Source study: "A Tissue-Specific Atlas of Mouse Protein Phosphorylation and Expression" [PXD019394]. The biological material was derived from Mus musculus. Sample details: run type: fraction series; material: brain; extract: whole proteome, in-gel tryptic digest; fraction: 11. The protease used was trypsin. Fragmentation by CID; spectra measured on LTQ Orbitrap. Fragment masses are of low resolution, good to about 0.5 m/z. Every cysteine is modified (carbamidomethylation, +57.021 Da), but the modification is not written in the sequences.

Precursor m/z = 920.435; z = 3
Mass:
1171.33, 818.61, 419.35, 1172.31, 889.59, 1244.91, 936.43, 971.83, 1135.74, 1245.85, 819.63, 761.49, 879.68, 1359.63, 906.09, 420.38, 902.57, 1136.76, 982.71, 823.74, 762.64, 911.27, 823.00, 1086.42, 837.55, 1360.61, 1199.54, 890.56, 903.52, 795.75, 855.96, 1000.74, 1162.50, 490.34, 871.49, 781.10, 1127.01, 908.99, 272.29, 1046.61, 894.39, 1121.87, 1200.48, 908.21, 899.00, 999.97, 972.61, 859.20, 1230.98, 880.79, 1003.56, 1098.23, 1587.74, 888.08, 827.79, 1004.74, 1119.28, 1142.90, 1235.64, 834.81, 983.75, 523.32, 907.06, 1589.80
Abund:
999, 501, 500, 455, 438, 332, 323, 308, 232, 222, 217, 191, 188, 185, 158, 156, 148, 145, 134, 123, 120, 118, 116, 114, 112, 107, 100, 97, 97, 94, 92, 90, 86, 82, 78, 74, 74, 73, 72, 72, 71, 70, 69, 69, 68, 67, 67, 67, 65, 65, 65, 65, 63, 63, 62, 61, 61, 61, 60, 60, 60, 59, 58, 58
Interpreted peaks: [(272.29, "y2"), (419.35, "y3"), (490.34, "y4"), (761.49, "y7"), (818.61, "y8"), (889.59, "y9"), (781.10, "y15^2"), (1119.28, "y22^2"), (523.32, "b4"), (1199.54, "b11"), (1359.63, "b12"), (1587.74, "b14"), (823.00, "b15^2"), (879.68, "b16^2"), (971.83, "b18^2"), (999.97, "b19^2"), (1086.42, "b21^2"), (1135.74, "b22^2"), (1171.33, "b23^2"), (1244.91, "b24^2"), (871.49, "y9-18"), (1235.64, "b24-18^2"), (420.38, "y3+i"), (762.64, "y7+i"), (819.63, "y8+i"), (890.56, "y9+i"), (1200.48, "b11+i"), (1360.61, "b12+i")]
Ranking:
- LFYVGDGANDFCPMGLLAGGDVAFPR (90%)
Calculated monoisotopic mass: 2758.2883 Da
From protein: Phosphoethanolamine/phosphocholine phosphatase (Phospho1, Q8R2H9)
Protein positions: 198-223
Species: Mus musculus
Observed mass: 2758.283 Da